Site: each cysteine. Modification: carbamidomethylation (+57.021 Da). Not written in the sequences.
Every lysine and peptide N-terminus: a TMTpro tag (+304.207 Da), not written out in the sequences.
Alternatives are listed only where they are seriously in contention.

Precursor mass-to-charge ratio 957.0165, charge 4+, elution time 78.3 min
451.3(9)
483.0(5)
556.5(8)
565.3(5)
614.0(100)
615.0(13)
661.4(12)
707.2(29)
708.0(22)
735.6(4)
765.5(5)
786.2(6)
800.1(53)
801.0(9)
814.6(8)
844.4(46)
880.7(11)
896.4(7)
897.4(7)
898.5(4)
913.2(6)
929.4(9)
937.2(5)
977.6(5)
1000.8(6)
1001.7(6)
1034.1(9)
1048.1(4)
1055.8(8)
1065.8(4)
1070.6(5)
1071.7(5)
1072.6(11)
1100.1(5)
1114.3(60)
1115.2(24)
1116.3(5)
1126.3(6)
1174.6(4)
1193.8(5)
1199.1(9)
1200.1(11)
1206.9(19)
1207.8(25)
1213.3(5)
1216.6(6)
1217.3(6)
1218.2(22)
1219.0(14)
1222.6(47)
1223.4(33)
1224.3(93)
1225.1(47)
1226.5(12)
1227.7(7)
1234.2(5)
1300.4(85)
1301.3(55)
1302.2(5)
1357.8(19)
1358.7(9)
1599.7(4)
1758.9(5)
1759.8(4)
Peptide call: KLNFN[Deamidated]GEGEPEELMVDNWRPAQPLK 95%
Modifications: deamidation on N5
Formula: C153[13C]21H273N37[15N]6O50S
Calculated mass: 3824.0389 Da
Bond coverage: 13 of 24
Protein match: Carbonic anhydrase 2 (CA2, P00918)
Organism: Homo sapiens
Marked peaks:
451.3  y1
483.0  b3²⁺
556.5  b4²⁺
614.0  b5²⁺
661.4  y3
707.2  b7²⁺ or y9²⁺
735.6  b8²⁺
786.2  y17³⁺
800.1  b9²⁺
814.6  y11²⁺
913.2  b11²⁺
977.6  b12²⁺
1034.1  b13²⁺
1055.8  b22³⁺
1065.8  y15²⁺
1114.3  y16²⁺
1206.9  b16²⁺
1300.4  y20²⁺
1357.8  y21²⁺
1758.9  y12
1759.8  y12 isotope

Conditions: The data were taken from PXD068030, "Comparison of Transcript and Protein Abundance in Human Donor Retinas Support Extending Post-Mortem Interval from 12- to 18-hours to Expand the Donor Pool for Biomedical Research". Sample from Homo sapiens. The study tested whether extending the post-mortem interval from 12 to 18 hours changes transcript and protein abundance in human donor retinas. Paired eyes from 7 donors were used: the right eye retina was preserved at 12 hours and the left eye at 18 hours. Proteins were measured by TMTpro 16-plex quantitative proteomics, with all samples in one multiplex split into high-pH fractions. Sample conditions: material: retina (macular punch inferior to fovea); mixed in multiplex: post-mortem interval 12 h and 18 h, 7 donors; fraction: high pH fraction 31% acetonitrile. Protease for the digest: trypsin. MS2 spectra: CID, acquired on Orbitrap Eclipse. Low-resolution MS/MS; allow 0.5 m/z on fragment masses.